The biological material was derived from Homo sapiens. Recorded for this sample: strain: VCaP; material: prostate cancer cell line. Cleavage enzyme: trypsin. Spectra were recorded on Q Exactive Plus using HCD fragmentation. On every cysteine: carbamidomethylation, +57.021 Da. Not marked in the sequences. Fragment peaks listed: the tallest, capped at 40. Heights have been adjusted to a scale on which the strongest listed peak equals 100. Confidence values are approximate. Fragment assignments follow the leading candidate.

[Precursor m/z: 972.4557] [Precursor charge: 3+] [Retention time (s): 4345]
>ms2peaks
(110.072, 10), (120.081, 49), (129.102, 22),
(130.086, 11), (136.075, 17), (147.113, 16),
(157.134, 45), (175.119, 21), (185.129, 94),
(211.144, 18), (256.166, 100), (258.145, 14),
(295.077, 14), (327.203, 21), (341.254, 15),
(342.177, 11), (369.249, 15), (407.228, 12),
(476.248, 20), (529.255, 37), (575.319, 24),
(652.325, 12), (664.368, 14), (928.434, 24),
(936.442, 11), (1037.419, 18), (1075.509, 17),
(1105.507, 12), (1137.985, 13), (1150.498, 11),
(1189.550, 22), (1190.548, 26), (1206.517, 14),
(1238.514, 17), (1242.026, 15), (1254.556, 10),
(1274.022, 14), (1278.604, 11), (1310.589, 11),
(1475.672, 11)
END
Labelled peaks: 175.119 y1 +R, 1037.419 y8, 1150.498 y9 +I, 1278.604 y10 +K, 1238.514 y20 2+, 185.129 b2 +LA, 256.166 b3 +A, 369.249 b4 +L, 157.134 a2, 341.254 a4, 258.145 internal EK, 327.203 internal AALA, 120.081 Imm-F
Assignment: LAALASDFSEDM[+15.9949]LQEKIEEM[+15.9949]AEQER, probability 0.90
Modifications: oxidation on M12 and oxidation on M20
Molecular formula: C121H195N31O48S2
Theoretical neutral mass: 2914.3212 Da
Precursor mass error: +8.2 ppm
Cleavages seen: 8 of 24
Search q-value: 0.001
Organism: Homo sapiens
Precursor neutral mass: 2914.345 Da
Likely interfering peptide: RLLEDGEDFNLGDALDSSNSM[+15.9949]QTIQK (3+, m/z 971.46): 147.113 y1, 928.434 b8, 1075.509 b9, 1189.550 b10, 1254.556 y11